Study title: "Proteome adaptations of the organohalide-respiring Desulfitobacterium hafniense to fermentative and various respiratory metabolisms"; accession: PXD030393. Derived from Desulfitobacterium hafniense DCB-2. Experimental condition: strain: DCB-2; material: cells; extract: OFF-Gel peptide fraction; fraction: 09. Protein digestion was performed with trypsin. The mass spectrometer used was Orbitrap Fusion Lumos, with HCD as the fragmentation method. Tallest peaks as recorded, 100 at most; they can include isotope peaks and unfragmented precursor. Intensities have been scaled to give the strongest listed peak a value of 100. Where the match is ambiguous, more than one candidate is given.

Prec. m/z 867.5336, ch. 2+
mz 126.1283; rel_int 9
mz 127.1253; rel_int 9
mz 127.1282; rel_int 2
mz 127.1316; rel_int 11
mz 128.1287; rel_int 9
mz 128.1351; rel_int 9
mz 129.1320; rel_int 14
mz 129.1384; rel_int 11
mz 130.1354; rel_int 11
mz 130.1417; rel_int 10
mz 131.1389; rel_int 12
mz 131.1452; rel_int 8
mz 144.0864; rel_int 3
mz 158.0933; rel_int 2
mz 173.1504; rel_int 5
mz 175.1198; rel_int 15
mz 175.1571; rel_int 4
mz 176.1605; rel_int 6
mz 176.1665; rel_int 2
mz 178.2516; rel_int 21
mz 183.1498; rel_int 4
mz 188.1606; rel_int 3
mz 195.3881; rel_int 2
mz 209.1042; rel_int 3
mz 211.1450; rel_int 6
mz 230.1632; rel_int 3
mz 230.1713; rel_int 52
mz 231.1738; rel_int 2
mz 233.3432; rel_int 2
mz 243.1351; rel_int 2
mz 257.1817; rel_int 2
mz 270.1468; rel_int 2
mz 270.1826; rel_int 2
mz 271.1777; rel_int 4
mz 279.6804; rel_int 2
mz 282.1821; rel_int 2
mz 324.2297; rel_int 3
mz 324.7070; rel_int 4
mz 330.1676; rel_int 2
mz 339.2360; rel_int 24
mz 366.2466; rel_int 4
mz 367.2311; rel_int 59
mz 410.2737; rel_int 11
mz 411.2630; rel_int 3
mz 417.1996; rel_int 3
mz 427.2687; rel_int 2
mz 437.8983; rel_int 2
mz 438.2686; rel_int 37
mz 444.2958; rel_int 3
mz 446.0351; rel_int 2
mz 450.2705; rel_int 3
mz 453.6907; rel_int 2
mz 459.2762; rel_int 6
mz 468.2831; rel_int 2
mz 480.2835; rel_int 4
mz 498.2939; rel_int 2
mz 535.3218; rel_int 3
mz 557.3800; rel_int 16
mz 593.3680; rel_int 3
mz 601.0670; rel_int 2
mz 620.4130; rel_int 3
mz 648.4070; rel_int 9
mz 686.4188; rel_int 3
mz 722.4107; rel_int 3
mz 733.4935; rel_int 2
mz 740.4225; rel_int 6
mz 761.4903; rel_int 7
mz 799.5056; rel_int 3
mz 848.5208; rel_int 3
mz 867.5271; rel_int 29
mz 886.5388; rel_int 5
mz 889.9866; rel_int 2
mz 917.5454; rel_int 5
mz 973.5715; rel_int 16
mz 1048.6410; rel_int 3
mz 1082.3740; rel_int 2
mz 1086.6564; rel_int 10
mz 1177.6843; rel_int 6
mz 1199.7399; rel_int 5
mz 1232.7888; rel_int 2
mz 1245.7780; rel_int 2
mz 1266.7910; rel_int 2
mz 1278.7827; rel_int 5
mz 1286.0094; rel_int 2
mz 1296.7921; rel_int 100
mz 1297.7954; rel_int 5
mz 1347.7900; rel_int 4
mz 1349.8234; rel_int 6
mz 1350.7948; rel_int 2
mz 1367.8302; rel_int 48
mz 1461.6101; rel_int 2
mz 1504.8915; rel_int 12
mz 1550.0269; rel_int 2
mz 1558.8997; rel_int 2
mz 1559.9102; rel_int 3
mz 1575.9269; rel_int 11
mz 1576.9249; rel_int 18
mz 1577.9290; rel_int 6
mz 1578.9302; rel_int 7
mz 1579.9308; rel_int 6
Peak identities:
175.1198  y1
444.2958  y4
557.3800  y5
686.4188  y6
799.5056  y7
886.5388  y8
973.5715  y9
1086.6564  y10
1199.7399  y11
1296.7921  y12
1367.8302  y13
367.2311  b1
438.2686  b2
535.3218  b3
648.4070  b4
761.4903  b5
848.5208  b6
468.2831  b7(2+)
1048.6410  b8
1177.6843  b9
1347.7900  b11
158.0933  y1-NH3
271.1777  y2-NH3
427.2687  y4-NH3
1278.7827  y12-H2O
1349.8234  y13-H2O
1350.7948  y13-NH3
917.5454  b7-H2O
459.2762  b7-H2O(2+)
339.2360  a1
410.2737  a2
620.4130  a4
733.4935  a5
867.5271  prec(2+)
183.1498  PL-CO internal
211.1450  PL internal
243.1351  IE internal
270.1826  IGV internal
282.1821  APL internal
324.2297  PLI internal
330.1676  SIE internal
411.2630  PLIS internal
417.1996  SSIE internal
498.2939  PLISS internal
230.1713  cleaved tag
126.1283  reporter ion
127.1253  reporter ion
127.1282  reporter ion
127.1316  reporter ion
128.1287  reporter ion
128.1351  reporter ion
129.1320  reporter ion
129.1384  reporter ion
130.1354  reporter ion
130.1417  reporter ion
131.1389  reporter ion
131.1452  reporter ion
231.1738  cleaved tag iso1
1297.7954  y12 iso1
Proposed sequence: (tmt)-HAPLISSIEIGVIR (secure)
Formula: C76[13C]4H137N20[15N]O21; Theoretical neutral mass: 1733.0402 Da; Error: +7.1 ppm; Bonds covered: 12 of 13; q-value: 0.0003; Organism: Desulfitobacterium hafniense; Measured neutral mass: 1733.053 Da; Stretches of unproven order: V12-I13